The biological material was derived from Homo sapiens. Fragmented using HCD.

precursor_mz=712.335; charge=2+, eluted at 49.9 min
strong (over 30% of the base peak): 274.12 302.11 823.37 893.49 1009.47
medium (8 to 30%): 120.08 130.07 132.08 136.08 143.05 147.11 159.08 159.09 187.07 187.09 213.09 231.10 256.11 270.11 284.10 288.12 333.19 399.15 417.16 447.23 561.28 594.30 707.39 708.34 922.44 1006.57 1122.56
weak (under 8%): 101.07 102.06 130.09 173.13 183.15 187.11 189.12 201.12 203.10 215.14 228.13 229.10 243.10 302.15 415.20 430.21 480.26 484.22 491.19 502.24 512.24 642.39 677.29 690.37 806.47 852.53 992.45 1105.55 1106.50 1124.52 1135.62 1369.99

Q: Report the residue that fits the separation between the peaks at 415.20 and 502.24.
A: The gap equals 87.04 and corresponds to serine (S), which has a residue mass of 87.03.

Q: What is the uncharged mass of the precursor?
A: Neutral mass: 1422.655 Da; formula: (m/z − 1.00728) × 2.

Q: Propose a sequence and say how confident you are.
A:
1. N(+0.98)WLSVDFNNWK 99%

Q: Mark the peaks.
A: [(147.11, "y1+"), (333.19, "y2+"), (447.23, "y3+"), (561.28, "y4+"), (708.34, "y5+"), (823.37, "y6+"), (922.44, "y7+"), (1009.47, "y8+"), (1122.56, "y9+"), (302.11, "b2+"), (415.20, "b3+"), (502.24, "b4+"), (130.09, "y1-NH3+"), (430.21, "y3-NH3+"), (992.45, "y8-NH3+"), (1105.55, "y9-NH3+"), (284.10, "b2-H2O+"), (484.22, "b4-H2O+"), (274.12, "a2+"), (173.13, "internal LS-CO"), (187.11, "internal SV"), (201.12, "internal LS"), (491.19, "internal DFNN"), (120.08, "imm F"), (159.09, "imm W")]

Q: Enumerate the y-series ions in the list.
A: y1, y2, y3, y4, y5, y6, y7, y8 and y9.

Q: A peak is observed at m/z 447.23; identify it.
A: The annotation at m/z 447.23 is y3+, which stands for the last 3 residues (NWK), charge 1+.